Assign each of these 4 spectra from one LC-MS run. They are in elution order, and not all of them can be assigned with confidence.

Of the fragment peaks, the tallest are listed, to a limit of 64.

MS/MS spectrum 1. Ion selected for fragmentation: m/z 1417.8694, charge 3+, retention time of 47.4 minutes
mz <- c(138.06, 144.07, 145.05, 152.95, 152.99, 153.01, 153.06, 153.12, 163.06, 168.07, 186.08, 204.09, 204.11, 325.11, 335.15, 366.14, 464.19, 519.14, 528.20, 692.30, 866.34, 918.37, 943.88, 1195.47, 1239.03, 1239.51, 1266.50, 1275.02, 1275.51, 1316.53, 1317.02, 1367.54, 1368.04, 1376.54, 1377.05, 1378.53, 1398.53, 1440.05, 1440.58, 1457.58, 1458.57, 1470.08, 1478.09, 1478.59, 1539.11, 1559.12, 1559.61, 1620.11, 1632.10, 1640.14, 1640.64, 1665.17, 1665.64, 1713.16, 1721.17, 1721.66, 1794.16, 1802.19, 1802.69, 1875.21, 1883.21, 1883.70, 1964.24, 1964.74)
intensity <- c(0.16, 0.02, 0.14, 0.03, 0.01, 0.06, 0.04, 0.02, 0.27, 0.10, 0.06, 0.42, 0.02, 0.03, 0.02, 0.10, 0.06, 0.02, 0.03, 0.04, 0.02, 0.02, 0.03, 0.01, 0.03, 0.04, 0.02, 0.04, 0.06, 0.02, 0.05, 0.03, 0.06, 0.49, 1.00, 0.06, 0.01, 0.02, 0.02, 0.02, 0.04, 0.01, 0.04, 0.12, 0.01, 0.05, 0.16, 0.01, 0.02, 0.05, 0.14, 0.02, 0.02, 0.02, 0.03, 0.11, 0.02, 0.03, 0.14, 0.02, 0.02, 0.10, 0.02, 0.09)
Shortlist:
* C(+57.02)DSGFALDSEERN(+1702.58)C(+57.02)TDIDEC(+57.02)R (strong)
Identified fragments:
| m/z | ion |
|---|---|
| 1377.05 | Y1(2+) isotope |
| 1376.54 | Y1(2+) |
| 204.09 | ox HexNAc |
| 1559.61 | Y3(2+) isotope |
| 138.06 | ox HexNAc fragment |
| 1640.64 | Y4(2+) isotope |
| 1478.59 | Y2(2+) isotope |
| 1721.66 | Y5(2+) isotope |
| 168.07 | ox HexNAc-2H2O |
| 366.14 | ox HexHexNAc |
| 464.19 | y3 |
| 186.08 | ox HexNAc-H2O |
| 1559.12 | Y3(2+) |
| 1640.14 | Y4(2+) |
| 1478.09 | Y2(2+) |
| 692.30 | y5 |
| 1721.17 | Y5(2+) |
| 1367.54 | b12 |
| 528.20 | ox Hex2HexNAc |
| 335.15 | y2 |
| 144.07 | ox HexNAc fragment |
| 866.34 | b8 |

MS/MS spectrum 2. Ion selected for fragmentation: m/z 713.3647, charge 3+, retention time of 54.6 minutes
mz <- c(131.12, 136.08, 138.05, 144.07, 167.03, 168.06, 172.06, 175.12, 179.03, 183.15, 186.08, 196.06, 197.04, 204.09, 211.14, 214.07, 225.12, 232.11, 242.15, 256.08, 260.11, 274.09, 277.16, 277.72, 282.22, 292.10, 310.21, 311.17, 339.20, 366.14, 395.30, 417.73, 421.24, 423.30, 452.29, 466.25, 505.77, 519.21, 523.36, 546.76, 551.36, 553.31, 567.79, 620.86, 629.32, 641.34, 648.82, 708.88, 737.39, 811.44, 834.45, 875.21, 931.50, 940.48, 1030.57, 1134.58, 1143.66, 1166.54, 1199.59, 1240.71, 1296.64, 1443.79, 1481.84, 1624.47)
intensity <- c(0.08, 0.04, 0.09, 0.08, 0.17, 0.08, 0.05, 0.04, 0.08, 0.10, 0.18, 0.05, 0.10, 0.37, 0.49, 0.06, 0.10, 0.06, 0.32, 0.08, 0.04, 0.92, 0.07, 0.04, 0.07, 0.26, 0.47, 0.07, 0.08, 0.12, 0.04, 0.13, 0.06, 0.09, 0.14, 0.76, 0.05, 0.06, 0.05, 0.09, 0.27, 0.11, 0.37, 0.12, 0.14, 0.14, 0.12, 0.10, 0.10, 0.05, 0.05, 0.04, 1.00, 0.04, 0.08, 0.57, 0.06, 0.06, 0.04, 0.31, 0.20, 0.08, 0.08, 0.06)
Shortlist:
* IQPLVPPPSPPPSR + O-linked sugar of composition HexNAc1Hex1NeuAc1 (+656.228 Da) (site open) (strong)
Identified fragments:
| m/z | ion |
|---|---|
| 931.50 | y9 |
| 274.09 | ox NeuAc-H2O |
| 466.25 | y9(2+) |
| 211.14 | internal PL |
| 310.21 | internal PLV |
| 204.09 | ox HexNAc |
| 242.15 | b2 |
| 1240.71 | y12 |
| 551.36 | b5 |
| 292.10 | ox NeuAc |
| 186.08 | ox HexNAc-H2O |
| 452.29 | b4 |
| 417.73 | y8(2+) |
| 620.86 | y12(2+) |
| 366.14 | ox HexHexNAc |
| 553.31 | y5 |
| 225.12 | b2-NH3 |
| 737.39 | y7 |
| 183.15 | internal PL-CO |
| 138.05 | ox HexNAc fragment |
| 1481.84 | Y0 |
| 168.06 | ox HexNAc-2H2O |
| 144.07 | ox HexNAc fragment |
| 1030.57 | y10 |
| 339.20 | b3 |
| 277.16 | y5(2+) |
| 1143.66 | y11 |
| 834.45 | y8 |
| 175.12 | y1 |

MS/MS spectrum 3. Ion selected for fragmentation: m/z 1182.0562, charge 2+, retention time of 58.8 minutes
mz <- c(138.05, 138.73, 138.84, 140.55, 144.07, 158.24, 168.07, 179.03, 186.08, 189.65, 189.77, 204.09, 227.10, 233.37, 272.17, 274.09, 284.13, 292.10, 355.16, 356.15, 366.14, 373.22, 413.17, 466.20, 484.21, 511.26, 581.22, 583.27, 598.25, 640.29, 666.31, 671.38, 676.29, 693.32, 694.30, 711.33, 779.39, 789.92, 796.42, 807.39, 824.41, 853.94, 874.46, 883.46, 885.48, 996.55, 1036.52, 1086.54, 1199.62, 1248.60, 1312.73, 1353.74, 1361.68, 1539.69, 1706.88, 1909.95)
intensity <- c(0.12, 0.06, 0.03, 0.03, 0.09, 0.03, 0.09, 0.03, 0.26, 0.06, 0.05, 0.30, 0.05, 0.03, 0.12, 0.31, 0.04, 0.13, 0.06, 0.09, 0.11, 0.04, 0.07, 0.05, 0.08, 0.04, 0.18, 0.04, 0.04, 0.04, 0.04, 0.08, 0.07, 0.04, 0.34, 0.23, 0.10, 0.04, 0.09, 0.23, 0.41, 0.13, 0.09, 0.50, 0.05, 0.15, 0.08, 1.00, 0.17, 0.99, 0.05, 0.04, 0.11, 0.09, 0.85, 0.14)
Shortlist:
* AGPEENLIPDAQVT(+656.23)PR (strong)
Identified fragments:
| m/z | ion |
|---|---|
| 1706.88 | Y0 |
| 883.46 | y8 |
| 824.41 | b8 |
| 694.30 | b7-NH3 |
| 274.09 | ox NeuAc-H2O |
| 204.09 | ox HexNAc |
| 186.08 | ox HexNAc-H2O |
| 807.39 | b8-NH3 |
| 711.33 | b7 |
| 581.22 | b6-NH3 |
| 996.55 | y9 |
| 1909.95 | Y1 |
| 292.10 | ox NeuAc |
| 853.94 | Y0(2+) |
| 272.17 | y2 |
| 138.05 | ox HexNAc fragment |
| 366.14 | ox HexHexNAc |
| 796.42 | a8 |
| 144.07 | ox HexNAc fragment |
| 168.07 | ox HexNAc-2H2O |
| 356.15 | internal PEE |
| 484.21 | b5 |
| 671.38 | y6 |
| 413.17 | internal GPEE |
| 355.16 | b4 |
| 227.10 | internal PE |
| 466.20 | b5-H2O |
| 598.25 | b6 |
| 284.13 | internal GPE |
| 789.92 | y14(2+) |
| 693.32 | b7-H2O |
| 583.27 | internal PEENL |
| 511.26 | internal PDAQV |
| 373.22 | y3 |

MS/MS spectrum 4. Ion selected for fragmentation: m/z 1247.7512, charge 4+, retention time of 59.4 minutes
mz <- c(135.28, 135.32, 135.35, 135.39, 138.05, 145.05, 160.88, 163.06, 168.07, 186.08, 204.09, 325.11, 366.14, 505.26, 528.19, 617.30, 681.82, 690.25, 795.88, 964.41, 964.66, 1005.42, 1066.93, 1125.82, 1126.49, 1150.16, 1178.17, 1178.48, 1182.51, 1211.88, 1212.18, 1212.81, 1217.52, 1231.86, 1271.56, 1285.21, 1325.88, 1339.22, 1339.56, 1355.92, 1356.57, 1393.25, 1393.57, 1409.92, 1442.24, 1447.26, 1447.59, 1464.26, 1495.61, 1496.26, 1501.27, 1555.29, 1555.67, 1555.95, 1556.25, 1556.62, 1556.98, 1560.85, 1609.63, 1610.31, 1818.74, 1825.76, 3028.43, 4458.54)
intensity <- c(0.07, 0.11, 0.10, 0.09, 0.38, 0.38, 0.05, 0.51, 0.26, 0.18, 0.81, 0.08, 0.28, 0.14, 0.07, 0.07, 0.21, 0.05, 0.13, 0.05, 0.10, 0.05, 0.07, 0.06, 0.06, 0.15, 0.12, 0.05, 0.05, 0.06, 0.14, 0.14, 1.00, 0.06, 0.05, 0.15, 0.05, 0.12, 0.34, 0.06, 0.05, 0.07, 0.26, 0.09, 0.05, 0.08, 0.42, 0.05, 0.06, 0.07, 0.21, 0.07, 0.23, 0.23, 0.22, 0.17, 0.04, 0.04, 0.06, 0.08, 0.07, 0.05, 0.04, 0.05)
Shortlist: unassigned

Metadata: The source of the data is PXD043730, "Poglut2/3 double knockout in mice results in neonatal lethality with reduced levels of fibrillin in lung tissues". The origin of the sample is Mus musculus. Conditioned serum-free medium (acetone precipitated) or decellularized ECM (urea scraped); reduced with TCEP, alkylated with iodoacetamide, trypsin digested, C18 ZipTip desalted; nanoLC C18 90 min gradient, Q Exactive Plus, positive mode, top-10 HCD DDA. The digestion used trypsin. The experiment used HCD for fragmentation.